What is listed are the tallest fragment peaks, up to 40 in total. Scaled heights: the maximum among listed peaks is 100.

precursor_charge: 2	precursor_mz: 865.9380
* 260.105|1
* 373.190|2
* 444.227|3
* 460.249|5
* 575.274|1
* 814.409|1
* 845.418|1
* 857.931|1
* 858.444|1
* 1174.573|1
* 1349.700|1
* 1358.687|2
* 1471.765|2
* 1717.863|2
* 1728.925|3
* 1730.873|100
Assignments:
260.105,b(2)
373.190,b(3)
444.227,b(4)
460.249,y(4)
575.274,y(5)
814.409,b(7)
1174.573,y(10)
1358.687,y(12)
1471.765,y(13)
1730.873,parent
Likeliest peptide: C(cam)VIALQEKDVDGLDR (highly likely)
PTMs: carbamidomethylation on C1
Chemical formula: C72H123N21O26S
Calculated mass: 1729.8669 Da
Precursor mass error: -3.1 ppm
Share of listed intensity explained: 92%
Cleavages seen: 7 of 14
Protein: Catenin alpha-1 (CTNNA1, P35221)
Residues: 526-540
Organism: Homo sapiens
Neutral mass: 1729.861 Da
Order not fixed by the main ion series: C1-V2, Q6-E7, K8-V10, G12-R15

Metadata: Source species: Homo sapiens. The study asks how hypoxia promotes glycolysis beyond HIF-1-driven transcription of glycolytic enzymes. Rate-limiting glycolytic enzymes were immunoprecipitated from Caco-2 intestinal epithelial cells kept in normoxia or hypoxia (1% O2), and their interactomes were analysed by mass spectrometry. Conditions of this sample: strain: Caco-2; material: cells. The peptides result from digestion with trypsin. The peptides were measured on Q Exactive. Note that fragments of known charge are reported as if singly charged.